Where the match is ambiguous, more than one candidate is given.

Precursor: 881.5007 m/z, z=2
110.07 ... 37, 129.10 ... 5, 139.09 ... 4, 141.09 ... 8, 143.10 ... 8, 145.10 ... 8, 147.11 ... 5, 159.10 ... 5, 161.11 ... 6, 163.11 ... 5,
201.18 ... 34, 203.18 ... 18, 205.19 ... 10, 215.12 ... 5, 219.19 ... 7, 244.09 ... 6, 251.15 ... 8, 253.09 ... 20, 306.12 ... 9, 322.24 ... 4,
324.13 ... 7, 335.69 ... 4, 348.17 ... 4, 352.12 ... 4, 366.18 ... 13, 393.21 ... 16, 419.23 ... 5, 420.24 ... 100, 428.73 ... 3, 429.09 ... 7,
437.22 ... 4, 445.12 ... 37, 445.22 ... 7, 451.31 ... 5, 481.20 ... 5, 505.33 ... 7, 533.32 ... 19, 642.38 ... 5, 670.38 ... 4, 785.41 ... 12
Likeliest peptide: [iTRAQ8plex]-DLHDAIQDVK[iTRAQ8plex]
Match confidence: very high, 99%
PTMs: an iTRAQ 8-plex tag on the N-terminus and an iTRAQ 8-plex tag on K10; Chemical formula: C63[13C]14H128N20[15N]2O24; Monoisotopic mass: 1760.9882 Da; Precursor error: -0.8 ppm; Measured neutral mass: 1760.987 Da
Peak identities: immonium H = 110.07 | QD internal = 244.09 | LH internal = 251.15 | HD internal = 253.09 | HDA internal = 324.13 | LHD internal = 366.18 | b1 = 420.24 | b5²⁺ = 428.73 | LHDA internal = 437.22 | y1 = 451.31 | a2 = 505.33 | b2 = 533.32 | a3 = 642.38 | b3 = 670.38 | b4 = 785.41

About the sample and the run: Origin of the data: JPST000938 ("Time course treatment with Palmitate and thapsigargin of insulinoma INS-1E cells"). The sample was taken from Rattus rattus. Recorded for this sample: material: INS-1E insulinoma cells; strain: INS-1E. Proteolysis: trypsin. Peptides were fragmented with HCD and the spectra were recorded on LTQ Orbitrap Velos.